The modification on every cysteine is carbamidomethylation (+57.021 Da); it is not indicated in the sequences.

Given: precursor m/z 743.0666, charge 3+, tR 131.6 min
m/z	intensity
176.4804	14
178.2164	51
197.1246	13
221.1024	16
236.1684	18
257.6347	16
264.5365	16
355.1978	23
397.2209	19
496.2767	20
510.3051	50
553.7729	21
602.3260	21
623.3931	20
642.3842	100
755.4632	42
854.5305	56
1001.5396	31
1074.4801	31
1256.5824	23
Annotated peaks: 642.3842 -> y6 | 854.5305 -> y8 | 755.4632 -> y7 | 1074.4801 -> b9 | 1256.5824 -> b11-H2O | 496.2767 -> int(PGDII)
Proposed sequence: ENMIDKDVELSVVLPGDIIK
Assignment confidence: 0.60
Observed mass: 2226.178 Da

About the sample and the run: Organism of origin: Homo sapiens. Conditions of this sample: material: retinal pigment epithelium, organelle-enriched fraction; clinical group: early AMD (Minnesota Grading System stage 2). Digestion: trypsin. Instrument = Orbitrap Fusion Lumos.